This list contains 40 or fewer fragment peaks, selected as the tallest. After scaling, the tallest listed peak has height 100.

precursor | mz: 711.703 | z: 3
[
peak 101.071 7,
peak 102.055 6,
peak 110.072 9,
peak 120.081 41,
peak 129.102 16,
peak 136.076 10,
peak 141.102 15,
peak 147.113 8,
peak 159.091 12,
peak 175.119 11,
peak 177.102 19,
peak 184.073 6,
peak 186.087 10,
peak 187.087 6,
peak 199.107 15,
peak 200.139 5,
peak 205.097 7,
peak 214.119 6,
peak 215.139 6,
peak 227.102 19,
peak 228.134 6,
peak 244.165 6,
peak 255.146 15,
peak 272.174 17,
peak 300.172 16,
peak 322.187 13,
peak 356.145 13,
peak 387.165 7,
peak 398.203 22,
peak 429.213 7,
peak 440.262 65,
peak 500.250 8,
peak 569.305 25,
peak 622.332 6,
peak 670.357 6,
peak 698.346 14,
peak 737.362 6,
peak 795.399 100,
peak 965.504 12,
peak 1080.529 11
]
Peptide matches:
  LWEALGVANVDGLPEEPAPR (very high)
Modified residues: none; Formula: C96H149N25O30; Calculated mass: 2132.0902 Da; Share of listed intensity explained: 69%; Bond coverage: 12 of 19; Taxon: Neurospora crassa; Order not shown by the fragments: L1-W2, L5-G6, V7-V10, G12-L13, P17-A18
Matched peaks: y7+ 795.40, y4+ 440.26, y5+ 569.31, y7++ 398.20, PE internal 227.10, y2+ 272.17, b2+ 300.17, y2-NH3+ 255.15, PE-CO internal 199.11, y6+ 698.35, PEE internal 356.15, y9+ 965.50, W immonium 159.09, y10+ 1080.53, y1+ 175.12, AN internal 186.09, b4+ 500.25, WEA internal 387.17, b3+ 429.21, b6+ 670.36, E immonium 102.06, GVA internal 228.13, NV internal 214.12

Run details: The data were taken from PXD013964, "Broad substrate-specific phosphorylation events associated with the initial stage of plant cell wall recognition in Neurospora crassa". Origin (species): Neurospora crassa. Recorded for this sample: strain: FGSC 2489; genotype: wild type; medium: Vogel's salts, pre-grown on 2% sucrose; treatment: glucomannodextrins; dose: 2 mM; time: 2 minute. The proteins underwent trypsin digestion. The instrument was Q Exactive.